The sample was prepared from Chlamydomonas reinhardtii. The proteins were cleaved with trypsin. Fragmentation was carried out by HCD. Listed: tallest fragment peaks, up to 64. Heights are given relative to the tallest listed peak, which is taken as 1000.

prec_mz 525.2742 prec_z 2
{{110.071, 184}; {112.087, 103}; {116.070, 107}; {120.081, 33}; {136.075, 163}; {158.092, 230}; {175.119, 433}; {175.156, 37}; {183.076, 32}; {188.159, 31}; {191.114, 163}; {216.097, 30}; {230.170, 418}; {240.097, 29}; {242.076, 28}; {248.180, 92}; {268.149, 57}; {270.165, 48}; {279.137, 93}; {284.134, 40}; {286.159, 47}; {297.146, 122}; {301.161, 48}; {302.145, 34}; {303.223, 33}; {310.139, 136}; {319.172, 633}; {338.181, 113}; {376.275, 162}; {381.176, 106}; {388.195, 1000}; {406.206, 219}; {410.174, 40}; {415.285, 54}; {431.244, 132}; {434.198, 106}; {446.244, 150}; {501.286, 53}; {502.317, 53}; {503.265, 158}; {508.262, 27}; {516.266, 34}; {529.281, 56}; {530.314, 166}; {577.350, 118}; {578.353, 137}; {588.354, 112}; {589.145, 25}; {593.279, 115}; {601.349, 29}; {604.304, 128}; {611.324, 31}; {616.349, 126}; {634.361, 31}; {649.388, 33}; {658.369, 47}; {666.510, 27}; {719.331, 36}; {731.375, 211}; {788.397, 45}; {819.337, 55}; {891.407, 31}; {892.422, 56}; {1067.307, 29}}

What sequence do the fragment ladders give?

The precursor sits at m/z 525.2742 with charge 2+, so the neutral mass is 1048.534 Da.

From a start of water plus a proton (19.018), the y ions read from the C-terminal end:
y1 175.119: +156.101 = R
y3 319.172: +144.053 = perhaps G + S (order unknown)
y4 434.198: +115.026 = D
y6 604.304: +170.106 = perhaps A + V, or G + L/I (order unknown)
y7 719.331: +115.027 = D
Going from the last y ion to the whole peptide (MH+): 330.21 = T with the terminal +229.16

b-ion ladder, read starting at the N-terminus, from a single proton (1.007):
b2 446.244: +445.237 = perhaps D + T, or E + S, after taking off the terminal +229.16 (order unknown)
b3 503.265: +57.021 = G
b4 616.349: +113.084 = L/I
b5 731.375: +115.026 = D
b6 788.397: +57.022 = G
Mass difference, last b ion to MH+ minus H2O: 243.13 = perhaps R + S (order unknown)

The complement of y 175.119 lies 87.03 from b 788.397: S

Answer: the peptide is (tmt)-TDGLDGSR, with calculated mass 1048.535 Da. Note that the steps do not separate L from I.

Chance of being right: 0.99
Fragment ions:
y3: 319.172
y1: 175.119
whole tag: 230.170
y1-NH3: 158.092
b5: 731.375
b3: 503.265
b2: 446.244
y6: 604.304
b4: 616.349
a4: 588.354
y4: 434.198
imm(R-NH3): 112.087
y3-H2O: 301.161
b6: 788.397
y7: 719.331
p-H2O^2+: 516.266
y3-NH3: 302.145
a1: 303.223